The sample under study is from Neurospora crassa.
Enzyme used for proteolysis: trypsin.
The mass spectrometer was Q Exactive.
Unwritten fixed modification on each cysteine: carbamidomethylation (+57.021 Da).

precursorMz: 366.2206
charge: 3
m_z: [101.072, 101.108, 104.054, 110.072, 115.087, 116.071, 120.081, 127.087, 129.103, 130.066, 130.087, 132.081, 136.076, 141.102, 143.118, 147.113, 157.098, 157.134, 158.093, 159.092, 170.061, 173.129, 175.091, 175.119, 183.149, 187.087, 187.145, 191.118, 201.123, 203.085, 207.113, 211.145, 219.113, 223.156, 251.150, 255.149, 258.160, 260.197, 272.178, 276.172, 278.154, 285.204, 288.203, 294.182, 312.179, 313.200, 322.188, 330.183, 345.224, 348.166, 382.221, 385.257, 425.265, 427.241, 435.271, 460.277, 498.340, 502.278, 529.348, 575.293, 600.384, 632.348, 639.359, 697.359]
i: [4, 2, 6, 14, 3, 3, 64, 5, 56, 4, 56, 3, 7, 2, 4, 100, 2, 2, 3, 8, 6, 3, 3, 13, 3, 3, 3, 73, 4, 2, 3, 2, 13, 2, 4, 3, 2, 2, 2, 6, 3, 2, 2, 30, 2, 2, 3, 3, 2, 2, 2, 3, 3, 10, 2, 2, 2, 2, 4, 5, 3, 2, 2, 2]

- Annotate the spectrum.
  y1 at 147.113 | y2 at 260.197 | y4 at 460.277 | b3 at 313.200 | b4 at 427.241 | y1-H2O at 129.103 | y1-NH3 at 130.087 | a3 at 285.204 | imm(K) at 101.108

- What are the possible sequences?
  * RGVNPIEAIK (prob. 95%)